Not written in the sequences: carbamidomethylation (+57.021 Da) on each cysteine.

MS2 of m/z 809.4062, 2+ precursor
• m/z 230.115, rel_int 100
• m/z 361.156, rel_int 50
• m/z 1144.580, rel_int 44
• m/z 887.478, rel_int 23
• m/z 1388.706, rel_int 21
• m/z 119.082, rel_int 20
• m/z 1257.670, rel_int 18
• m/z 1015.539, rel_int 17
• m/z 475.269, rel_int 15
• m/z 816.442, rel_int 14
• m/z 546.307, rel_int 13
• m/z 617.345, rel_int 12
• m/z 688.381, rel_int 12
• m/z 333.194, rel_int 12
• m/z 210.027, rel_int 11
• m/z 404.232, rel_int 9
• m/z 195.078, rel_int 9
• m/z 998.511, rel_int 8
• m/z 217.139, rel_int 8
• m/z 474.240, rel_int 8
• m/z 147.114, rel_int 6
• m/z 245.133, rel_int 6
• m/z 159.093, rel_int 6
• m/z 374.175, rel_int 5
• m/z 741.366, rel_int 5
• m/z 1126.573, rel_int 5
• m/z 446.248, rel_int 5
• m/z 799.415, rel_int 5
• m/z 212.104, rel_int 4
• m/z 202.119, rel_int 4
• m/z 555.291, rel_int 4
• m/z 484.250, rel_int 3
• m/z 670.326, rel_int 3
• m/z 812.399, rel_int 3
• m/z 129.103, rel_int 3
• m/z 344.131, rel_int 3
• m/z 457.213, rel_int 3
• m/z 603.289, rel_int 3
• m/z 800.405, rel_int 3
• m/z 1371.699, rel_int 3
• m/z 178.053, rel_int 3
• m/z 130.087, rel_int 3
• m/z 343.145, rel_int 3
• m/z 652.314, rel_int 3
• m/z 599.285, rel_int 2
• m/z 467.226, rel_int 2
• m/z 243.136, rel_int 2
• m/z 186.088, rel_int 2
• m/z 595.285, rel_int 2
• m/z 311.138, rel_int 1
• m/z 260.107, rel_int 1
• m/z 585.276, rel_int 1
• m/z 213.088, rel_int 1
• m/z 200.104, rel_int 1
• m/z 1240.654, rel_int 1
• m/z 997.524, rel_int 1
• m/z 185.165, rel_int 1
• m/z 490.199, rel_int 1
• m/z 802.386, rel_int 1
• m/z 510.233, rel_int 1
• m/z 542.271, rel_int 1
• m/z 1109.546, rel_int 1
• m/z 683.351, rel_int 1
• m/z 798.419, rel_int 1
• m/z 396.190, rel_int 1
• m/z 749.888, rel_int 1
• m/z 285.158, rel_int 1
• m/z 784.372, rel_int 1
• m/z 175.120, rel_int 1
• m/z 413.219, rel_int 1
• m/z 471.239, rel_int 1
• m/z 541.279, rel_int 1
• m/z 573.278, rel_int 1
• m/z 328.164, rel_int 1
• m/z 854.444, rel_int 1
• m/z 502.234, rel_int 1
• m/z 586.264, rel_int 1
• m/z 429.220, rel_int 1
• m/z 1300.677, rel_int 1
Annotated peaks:
147.114	y1 +K
333.194	y2 +W
404.232	y3 +A
475.269	y4 +A
546.307	y5 +A
617.345	y6 +A
688.381	y7 +A
816.442	y8 +Q
887.478	y9 +A
1015.539	y10 +Q
1144.580	y11 +E
1257.670	y12 +I
1388.706	y13 +M
230.115	b2 +TQ
361.156	b3 +M
474.240	b4 +I
603.289	b5 +E
802.386	b7 +QA
129.103	y1-H2O
130.087	y1-NH3
799.415	y8-NH3
998.511	y10-NH3
1126.573	y11-H2O
749.888	y14-H2O++
212.104	b2-H2O
213.088	b2-NH3
343.145	b3-H2O
344.131	b3-NH3
457.213	b4-NH3
585.276	b5-H2O
586.264	b5-NH3
784.372	b7-H2O
202.119	a2
446.248	a4
800.405	prec-H2O++
200.104	internal-QA
217.139	internal-MI-CO
243.136	internal-IE
245.133	internal-MI
260.107	internal-QM
285.158	internal-AAAA
328.164	internal-QAQ
374.175	internal-MIE
502.234	internal-QMIE
159.093	imm W
Assignment: TQMIEQAQAAAAAWK - near certain, 99%
Error: -0.1 ppm; Intensity explained: 82%; Bonds covered: 13 of 14

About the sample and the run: Cleaved with trypsin. Analysis was carried out on Q Exactive.